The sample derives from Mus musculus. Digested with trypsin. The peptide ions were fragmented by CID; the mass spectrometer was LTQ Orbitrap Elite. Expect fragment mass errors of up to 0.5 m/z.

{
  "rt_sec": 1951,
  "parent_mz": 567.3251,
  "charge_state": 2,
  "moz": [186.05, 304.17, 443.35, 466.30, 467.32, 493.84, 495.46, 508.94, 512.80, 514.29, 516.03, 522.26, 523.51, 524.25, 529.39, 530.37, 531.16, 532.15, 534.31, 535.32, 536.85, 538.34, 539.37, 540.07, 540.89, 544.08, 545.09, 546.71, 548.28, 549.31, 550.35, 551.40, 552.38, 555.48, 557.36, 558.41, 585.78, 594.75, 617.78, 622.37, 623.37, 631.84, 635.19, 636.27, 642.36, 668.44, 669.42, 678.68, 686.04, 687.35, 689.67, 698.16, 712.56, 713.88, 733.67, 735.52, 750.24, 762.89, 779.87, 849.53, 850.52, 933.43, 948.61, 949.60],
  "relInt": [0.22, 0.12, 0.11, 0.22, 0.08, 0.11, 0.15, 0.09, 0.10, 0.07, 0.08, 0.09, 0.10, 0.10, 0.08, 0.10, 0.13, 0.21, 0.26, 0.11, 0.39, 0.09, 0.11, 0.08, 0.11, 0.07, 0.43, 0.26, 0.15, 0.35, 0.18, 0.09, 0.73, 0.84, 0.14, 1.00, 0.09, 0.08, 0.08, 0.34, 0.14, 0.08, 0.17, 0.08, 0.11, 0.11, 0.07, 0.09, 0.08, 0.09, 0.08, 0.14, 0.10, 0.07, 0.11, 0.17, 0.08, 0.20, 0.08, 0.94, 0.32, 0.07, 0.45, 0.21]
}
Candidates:
  K[Carbamidomethyl]VNLGVGAYR - 65%
  [Carbamidomethyl]-KVNLGVGAYR - 25%
Source protein: Aspartate aminotransferase, cytoplasmic (Got1, P05201)
Residues: 33-42
Assignments, assuming the first:
ion	m/z
y4	466.30
y4 iso1	467.32
b5-NH3	552.38
parent-H2O++	558.41
y6	622.37
y6 iso1	623.37
b6	668.44
y7	735.52
y8	849.53
y8 iso1	850.52
y9	948.61
y9 iso1	949.60